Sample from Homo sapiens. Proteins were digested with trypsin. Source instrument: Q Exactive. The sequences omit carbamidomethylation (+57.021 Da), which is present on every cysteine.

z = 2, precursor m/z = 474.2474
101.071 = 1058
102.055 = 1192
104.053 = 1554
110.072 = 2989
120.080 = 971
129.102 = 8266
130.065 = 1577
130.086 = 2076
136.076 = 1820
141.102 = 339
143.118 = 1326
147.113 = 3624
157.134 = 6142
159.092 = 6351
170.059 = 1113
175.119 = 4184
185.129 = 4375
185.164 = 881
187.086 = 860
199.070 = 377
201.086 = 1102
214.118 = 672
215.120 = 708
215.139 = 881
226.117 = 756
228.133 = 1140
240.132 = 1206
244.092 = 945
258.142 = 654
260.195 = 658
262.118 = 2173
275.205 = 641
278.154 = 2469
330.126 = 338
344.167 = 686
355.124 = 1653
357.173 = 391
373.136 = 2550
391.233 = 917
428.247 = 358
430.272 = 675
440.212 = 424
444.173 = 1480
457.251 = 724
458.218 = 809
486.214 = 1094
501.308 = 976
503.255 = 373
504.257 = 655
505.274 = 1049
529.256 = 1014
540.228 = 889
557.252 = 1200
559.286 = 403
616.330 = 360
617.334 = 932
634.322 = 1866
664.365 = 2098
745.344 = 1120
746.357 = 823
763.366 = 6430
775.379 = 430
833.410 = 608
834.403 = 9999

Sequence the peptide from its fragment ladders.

Converting the precursor at m/z 474.2474 (2+) to neutral mass gives 946.480 Da.

In the y series, reading runs from the C-terminus and begins at water plus a proton (19.018):
y1 147.113: +128.095 = K
y2 278.154: +131.041 = M
y3 391.233: +113.079 = L/I
y5 634.322: +243.089 = perhaps D + Q, or E + N, or G + W (order unknown)
y6 763.366: +129.044 = E
y7 834.403: +71.037 = A
Final y -> MH+: 113.08 = L/I

From a start of one proton (1.007), the b ions read from the N-terminal end:
b2 185.129: +184.122 = perhaps A + L/I (order unknown)
b(n) 557.252: +372.123 = a gap of unknown composition
Subtracting water and the last b ion from MH+: 372.22 = a gap of unknown composition

The steps fix LAE<243.089>LMK, where a mass stands for residues that they leave open. L is written for L/I.

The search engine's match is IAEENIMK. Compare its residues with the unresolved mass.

The gap of 243.089 is EN, calculated 243.086.
Total: 946.479 Da calculated, 946.480 Da from the precursor.

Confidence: 0.99
Matched peaks:
102.055,imm E
104.053,imm M
129.102,y1-H2O
130.086,y1-NH3
147.113,y1
157.134,a2
185.129,b2
201.086,int. AE
228.133,int. NI
244.092,int. EN
278.154,y2
355.124,int. EEN-H2O
373.136,int. EEN
391.233,y3
444.173,int. AEEN
540.228,b5-NH3
557.252,b5
634.322,y5
763.366,y6
834.403,y7